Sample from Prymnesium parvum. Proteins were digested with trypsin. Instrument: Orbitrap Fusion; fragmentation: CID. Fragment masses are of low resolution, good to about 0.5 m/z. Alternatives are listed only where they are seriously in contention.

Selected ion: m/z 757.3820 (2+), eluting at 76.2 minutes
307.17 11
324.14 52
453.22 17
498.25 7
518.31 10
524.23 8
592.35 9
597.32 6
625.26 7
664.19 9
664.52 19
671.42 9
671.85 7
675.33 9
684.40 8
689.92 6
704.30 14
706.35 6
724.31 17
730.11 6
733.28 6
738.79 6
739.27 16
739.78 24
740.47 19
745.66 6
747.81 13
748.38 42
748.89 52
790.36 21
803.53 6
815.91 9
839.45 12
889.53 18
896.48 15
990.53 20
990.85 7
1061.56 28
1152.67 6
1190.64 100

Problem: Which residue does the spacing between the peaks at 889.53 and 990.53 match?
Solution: That is a gap of 101.00, so it matches threonine (T) (residue mass 101.05).

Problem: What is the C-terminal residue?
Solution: Lysine (K).

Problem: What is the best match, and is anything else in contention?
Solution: WHEATVDSLISGAK
Confidence: near certain
Alternatives: nothing close

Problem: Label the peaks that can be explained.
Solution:
324.14	b2
453.22	b3
524.23	b4
597.32	a5
625.26	b5
664.52	y13^2
675.33	y7
684.40	b13^2
706.35	b6-H2O
724.31	b6
748.38	prec-H2O^2
790.36	y8
839.45	b7
889.53	y9
990.53	y10
1061.56	y11
1152.67	b10
1190.64	y12

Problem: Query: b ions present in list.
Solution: b2, b3, b4, b5, b6, b7, b10 and b13.